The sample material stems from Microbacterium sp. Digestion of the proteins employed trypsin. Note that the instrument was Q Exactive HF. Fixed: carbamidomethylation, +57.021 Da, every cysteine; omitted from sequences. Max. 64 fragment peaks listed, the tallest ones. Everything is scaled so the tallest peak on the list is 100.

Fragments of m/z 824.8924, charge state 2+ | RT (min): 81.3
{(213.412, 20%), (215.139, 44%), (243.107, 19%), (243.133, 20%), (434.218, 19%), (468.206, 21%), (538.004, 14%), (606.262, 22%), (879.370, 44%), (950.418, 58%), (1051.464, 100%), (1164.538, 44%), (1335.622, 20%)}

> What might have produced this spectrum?
#1 ELAGNITASWGDQMR (near certain)

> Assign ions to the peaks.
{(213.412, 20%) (unassigned), (215.139, 44%) (a2), (243.107, 19%) (internal AGN), (243.133, 20%) (b2), (434.218, 19%) (y3), (468.206, 21%) (b5-NH3), (538.004, 14%) (unassigned), (606.262, 22%) (y5), (879.370, 44%) (y7), (950.418, 58%) (y8), (1051.464, 100%) (y9), (1164.538, 44%) (y10), (1335.622, 20%) (y12)}

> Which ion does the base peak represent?
m/z 1051.464: y9, the last 9 residues (TASWGDQMR), charge 1+.

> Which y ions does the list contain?
y3, y5, y7, y8, y9, y10 and y12.